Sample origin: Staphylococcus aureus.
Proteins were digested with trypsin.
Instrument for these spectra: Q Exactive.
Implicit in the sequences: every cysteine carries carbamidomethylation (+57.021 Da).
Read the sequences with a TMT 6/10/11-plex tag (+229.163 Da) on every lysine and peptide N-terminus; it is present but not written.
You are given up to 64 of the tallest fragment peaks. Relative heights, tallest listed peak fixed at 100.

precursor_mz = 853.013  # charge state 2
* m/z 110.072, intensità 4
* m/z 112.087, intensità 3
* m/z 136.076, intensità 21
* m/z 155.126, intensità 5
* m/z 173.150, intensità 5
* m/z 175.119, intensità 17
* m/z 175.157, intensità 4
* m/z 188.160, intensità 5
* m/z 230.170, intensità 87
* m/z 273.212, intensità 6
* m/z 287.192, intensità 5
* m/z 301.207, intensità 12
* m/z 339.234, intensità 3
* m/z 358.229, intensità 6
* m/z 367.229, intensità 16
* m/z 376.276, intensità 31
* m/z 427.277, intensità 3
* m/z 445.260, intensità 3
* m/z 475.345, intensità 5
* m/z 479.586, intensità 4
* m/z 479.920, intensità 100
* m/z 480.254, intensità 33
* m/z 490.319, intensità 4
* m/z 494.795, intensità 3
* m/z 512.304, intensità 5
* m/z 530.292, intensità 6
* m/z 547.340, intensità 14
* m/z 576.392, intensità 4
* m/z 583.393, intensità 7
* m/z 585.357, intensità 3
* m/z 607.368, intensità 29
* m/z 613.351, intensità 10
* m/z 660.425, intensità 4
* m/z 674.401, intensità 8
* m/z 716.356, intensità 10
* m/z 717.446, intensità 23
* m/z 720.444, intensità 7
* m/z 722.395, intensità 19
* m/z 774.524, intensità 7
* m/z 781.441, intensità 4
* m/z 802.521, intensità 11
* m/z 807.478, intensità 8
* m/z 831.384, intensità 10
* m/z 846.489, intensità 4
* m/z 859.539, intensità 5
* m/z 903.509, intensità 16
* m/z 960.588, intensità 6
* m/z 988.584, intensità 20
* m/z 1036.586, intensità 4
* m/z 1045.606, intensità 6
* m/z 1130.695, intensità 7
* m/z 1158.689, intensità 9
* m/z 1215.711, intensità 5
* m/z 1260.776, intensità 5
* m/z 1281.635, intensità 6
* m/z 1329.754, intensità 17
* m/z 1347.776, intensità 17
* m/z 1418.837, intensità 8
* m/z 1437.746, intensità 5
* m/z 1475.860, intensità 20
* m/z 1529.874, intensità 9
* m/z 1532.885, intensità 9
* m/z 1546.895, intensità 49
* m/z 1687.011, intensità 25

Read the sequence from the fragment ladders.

The precursor has m/z 853.013 and charge 2+, which gives a neutral mass of 1704.011 Da.

y ions, from the C-terminus, starting at water plus a proton (19.018):
y1 376.276: +357.258 = K(+229.16)
y2 490.319: +114.043 = N
y3 547.340: +57.021 = G
y4 660.425: +113.085 = L/I
y5 717.446: +57.021 = G
y6 846.489: +129.043 = E
y7 903.509: +57.020 = G
y8 1260.776: +357.267 = K(+229.16)
y10 1418.837: +158.061 = a gap that may be A + S, or G + T (this step gives no order)
MH+ minus the last y ion: 286.18 = G with the terminal +229.16

Reading from the N-terminal end, the b series starts at a proton (1.007):
b1 287.192: +286.185 = G with the terminal +229.16
b2 358.229: +71.037 = A
b3 445.260: +87.031 = S
b4 802.521: +357.261 = K(+229.16)
b5 859.539: +57.018 = G
b6 988.584: +129.045 = E
b7 1045.606: +57.022 = G
b8 1158.689: +113.083 = L/I
b9 1215.711: +57.022 = G
b10 1329.754: +114.043 = N
Subtract the last b ion from the whole peptide (MH+, less water): 357.25 = K(+229.16)

The assignment is GASKGEGLGNK, and calculation gives its mass as 1704.014 Da. The ladders do not distinguish L from I.

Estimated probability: 99%
Labelled peaks: [(376.276, "y1"), (490.319, "y2"), (547.340, "y3"), (660.425, "y4"), (717.446, "y5"), (846.489, "y6"), (903.509, "y7"), (1260.776, "y8"), (674.401, "y9^2"), (1418.837, "y10"), (287.192, "b1"), (358.229, "b2"), (445.260, "b3"), (802.521, "b4"), (859.539, "b5"), (988.584, "b6"), (494.795, "b6^2"), (1045.606, "b7"), (1158.689, "b8"), (1215.711, "b9"), (1329.754, "b10"), (774.524, "a4"), (960.588, "a6"), (1130.695, "a8"), (230.170, "intact tag")]